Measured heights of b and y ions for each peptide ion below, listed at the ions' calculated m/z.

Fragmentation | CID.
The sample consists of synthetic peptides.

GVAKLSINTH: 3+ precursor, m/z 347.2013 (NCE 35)
129.066	15	y2++
157.097	10	b2+
335.218	3	b7++
371.167	7	y3+
406.735	3	y7++
442.253	100	y8++
442.764	42	b9++
556.345	2	b6+

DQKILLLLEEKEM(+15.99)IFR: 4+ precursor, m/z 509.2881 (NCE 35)
175.119	1	y1+
243.140	2	b4++
244.093	3	b2+
299.682	1	b5++
322.187	2	y2+
356.224	16	b6++
366.515	3	y8+++
372.188	3	b3+
404.209	82	y9+++
412.766	39	b7++
420.226	8	y6++
435.271	2	y3+
441.934	53	b11+++
469.308	52	b8++
479.599	11	y11+++
484.747	25	y7++
485.272	23	b4+
533.829	6	b9++
549.268	97	y8++
554.988	1	y13+++
582.307	2	y4+
597.686	5	y14+++
598.356	30	b5+
605.810	100	y9++
662.398	50	b11++
711.440	43	b6+
718.895	8	y11++
800.437	2	b13++
824.524	33	b7+
937.608	2	b8+

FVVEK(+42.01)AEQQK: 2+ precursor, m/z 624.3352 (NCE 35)
247.144	35	b2+
275.171	15	y2+
346.213	15	b3+
358.703	1	b6++
387.211	7	y6++
403.230	30	y3+
451.733	5	y7++
475.255	19	b4+
501.267	100	y8++
532.273	53	y4+
550.801	5	y9++
551.282	2	b9++
603.310	71	y5+
645.361	34	b5+
716.398	39	b6+
773.415	45	y6+
845.440	41	b7+
902.458	65	y7+
973.499	35	b8+
1001.526	93	y8+
1100.595	2	y9+
1101.557	41	b9+

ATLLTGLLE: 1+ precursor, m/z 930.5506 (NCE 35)
431.250	1	y4+
500.308	6	b5+
532.298	12	y5+
557.329	8	b6+
645.382	11	y6+
670.413	53	b7+
758.466	4	y7+
783.497	100	b8+
859.513	8	y8+

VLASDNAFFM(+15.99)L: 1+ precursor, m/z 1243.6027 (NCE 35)
426.206	9	y3+
486.256	3	b5+
573.274	11	y4+
600.299	4	b6+
644.311	7	y5+
671.336	18	b7+
758.354	15	y6+
818.404	37	b8+
873.381	7	y7+
960.413	29	y8+
965.473	60	b9+
1031.450	47	y9+
1112.508	100	b10+
1144.534	5	y10+

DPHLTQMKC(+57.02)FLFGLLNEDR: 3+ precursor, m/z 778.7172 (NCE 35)
290.146	4	y2+
419.188	4	y3+
463.230	4	b4+
533.231	36	y4+
556.255	4	b9++
564.278	4	b5+
612.325	8	y10++
629.789	16	b10++
646.315	40	y5+
686.331	32	b11++
692.336	8	b6+
756.387	56	y12++
759.400	100	y6+
788.376	8	b13++
816.421	56	y7+
821.908	8	y13++
823.377	12	b7+
844.918	32	b14++
885.937	24	y14++
901.460	44	b15++
936.461	44	y15++
951.472	8	b8+
958.482	16	b16++
963.489	56	y8+
993.003	40	y16++
1023.003	24	b17++
1061.532	8	y17++
1076.573	12	y9+
1080.516	12	b18++
1111.502	4	b9+

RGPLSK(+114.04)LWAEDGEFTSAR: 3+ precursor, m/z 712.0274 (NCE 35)
214.130	1	b2+
246.156	4	y2+
291.156	1	y5++
311.183	3	b3+
333.188	11	y3+
355.677	6	y6++
377.222	2	b6++
384.188	3	y7++
424.267	38	b4+
434.236	35	y4+
506.223	5	y9++
511.299	30	b5+
526.804	72	b8++
541.741	6	y10++
562.322	51	b9++
581.304	69	y5+
626.844	82	b10++
634.781	25	y11++
684.357	89	b11++
691.323	18	y12++
753.437	32	b6+
767.368	72	y7+
777.389	42	b13++
812.392	3	y13++
850.923	28	b14++
855.908	7	y14++
866.521	52	b7+
882.395	100	y8+
901.447	24	b15++
912.450	12	y15++
944.963	6	b16++
960.976	8	y16++
980.482	12	b17++
989.487	8	y17++
1011.438	76	y9+
1052.600	14	b8+
1082.475	75	y10+
1123.637	6	b9+
1252.680	2	b10+
1268.554	19	y11+
1381.638	1	y12+

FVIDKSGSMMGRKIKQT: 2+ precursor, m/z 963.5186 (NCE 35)
475.255	8	b4+
483.242	1	b9++
603.350	50	b5+
662.347	2	y12++
690.382	2	b6+
726.395	20	y13++
747.404	1	b7+
773.499	29	y6+
775.913	2	b14++
783.908	6	y14++
830.521	3	y7+
834.436	3	b8+
839.960	32	b15++
840.450	27	y15++
903.990	2	b16++
1153.538	17	b11+
1323.687	80	y12+
1437.734	1	b13+
1451.782	48	y13+
1566.809	6	y14+
1678.913	100	b15+
1679.893	41	y15+

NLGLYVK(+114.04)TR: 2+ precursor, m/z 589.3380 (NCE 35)
175.119	2	y1+
228.134	16	b2+
276.167	14	y2+
285.156	58	b3+
390.722	3	y5++
398.240	13	b4+
447.264	3	y6++
451.758	2	b7++
475.775	12	y7++
502.282	1	b8++
518.305	48	y3+
532.317	38	y8++
561.303	24	b5+
617.373	57	y4+
660.372	11	b6+
780.436	100	y5+
893.520	22	y6+
902.509	13	b7+
950.542	37	y7+
1003.557	6	b8+

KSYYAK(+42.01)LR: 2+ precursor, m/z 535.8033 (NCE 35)
175.119	3	y1+
216.134	6	b2+
271.634	1	b4++
288.203	5	y2+
379.198	4	b3+
428.240	2	y6++
458.309	14	y3+
529.346	33	y4+
542.261	4	b4+
613.298	4	b5+
692.409	49	y5+
783.404	3	b6+
855.472	68	y6+
896.488	5	b7+
942.504	100	y7+